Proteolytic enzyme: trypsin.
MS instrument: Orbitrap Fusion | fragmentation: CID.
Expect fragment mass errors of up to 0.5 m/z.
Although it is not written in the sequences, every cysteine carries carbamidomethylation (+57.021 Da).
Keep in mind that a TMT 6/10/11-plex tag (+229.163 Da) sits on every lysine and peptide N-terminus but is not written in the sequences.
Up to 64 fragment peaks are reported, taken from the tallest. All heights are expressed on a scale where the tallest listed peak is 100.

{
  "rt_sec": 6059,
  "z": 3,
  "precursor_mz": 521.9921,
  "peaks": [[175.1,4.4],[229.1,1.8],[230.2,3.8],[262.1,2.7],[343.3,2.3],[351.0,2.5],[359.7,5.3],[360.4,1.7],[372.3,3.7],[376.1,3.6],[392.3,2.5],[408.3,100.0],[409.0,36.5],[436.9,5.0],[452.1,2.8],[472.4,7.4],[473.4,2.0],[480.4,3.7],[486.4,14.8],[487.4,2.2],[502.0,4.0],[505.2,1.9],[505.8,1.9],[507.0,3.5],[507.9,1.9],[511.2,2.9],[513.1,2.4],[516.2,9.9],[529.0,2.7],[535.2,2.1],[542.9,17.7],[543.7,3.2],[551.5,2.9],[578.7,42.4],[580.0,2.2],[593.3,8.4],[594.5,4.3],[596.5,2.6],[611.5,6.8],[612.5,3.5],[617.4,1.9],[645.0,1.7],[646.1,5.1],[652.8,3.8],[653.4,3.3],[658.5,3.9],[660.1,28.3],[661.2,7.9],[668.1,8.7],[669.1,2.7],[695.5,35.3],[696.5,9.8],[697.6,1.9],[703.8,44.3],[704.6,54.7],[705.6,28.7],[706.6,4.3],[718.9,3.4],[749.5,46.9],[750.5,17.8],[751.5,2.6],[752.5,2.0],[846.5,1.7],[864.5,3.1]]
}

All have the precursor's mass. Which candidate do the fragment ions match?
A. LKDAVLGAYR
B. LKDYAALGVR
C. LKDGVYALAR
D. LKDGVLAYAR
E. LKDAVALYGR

Answer: D, LKDGVLAYAR.

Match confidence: 99%
Matched peaks: y(1) = 175.1, b(1) = 343.3, b(3)++ or y(9)+++ = 408.3, y(4) = 480.4, b(5)++ = 486.4, precursor-H2O+++ = 516.2, b(6)++ = 542.9, b(7)++ = 578.7, y(5) = 593.3, y(5) isotope = 594.5, y(9)++ = 611.5, b(8)++ = 660.1, b(9)++ = 695.5, y(7) = 749.5, y(7) isotope = 750.5, y(8) = 864.5